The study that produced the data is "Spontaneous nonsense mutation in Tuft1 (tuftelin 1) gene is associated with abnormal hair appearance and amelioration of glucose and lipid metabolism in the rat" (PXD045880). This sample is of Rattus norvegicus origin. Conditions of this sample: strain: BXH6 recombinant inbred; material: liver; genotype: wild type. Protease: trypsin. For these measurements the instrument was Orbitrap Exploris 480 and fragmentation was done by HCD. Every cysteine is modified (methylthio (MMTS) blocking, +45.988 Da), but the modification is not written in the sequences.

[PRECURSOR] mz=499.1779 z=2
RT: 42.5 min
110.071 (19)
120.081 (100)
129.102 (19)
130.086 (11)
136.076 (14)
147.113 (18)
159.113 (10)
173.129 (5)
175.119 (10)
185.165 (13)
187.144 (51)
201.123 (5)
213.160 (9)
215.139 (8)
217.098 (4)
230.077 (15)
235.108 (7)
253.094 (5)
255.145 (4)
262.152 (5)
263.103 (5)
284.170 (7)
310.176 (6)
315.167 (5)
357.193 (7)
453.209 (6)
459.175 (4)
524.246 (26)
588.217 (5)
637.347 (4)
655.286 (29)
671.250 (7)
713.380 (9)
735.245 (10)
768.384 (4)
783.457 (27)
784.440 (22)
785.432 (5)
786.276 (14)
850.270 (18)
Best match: FDM[Oxidation]ECYK, 99%
Precursor error: +2.1 ppm
Bond coverage: 6 of 6
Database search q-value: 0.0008
Neutral mass: 996.341 Da
Ions assigned:
- Imm-F, 120.081
- y1-H2O, 129.102
- y1-NH3, 130.086
- Imm-Y, 136.076
- y1, 147.113
- a2, 235.108
- b2, 263.103
- y2, 310.176
- y3, 459.175
- y4, 588.217
- y5-CH4SO, 671.250
- y5, 735.245
- y6-CH4SO, 786.276
- y6, 850.270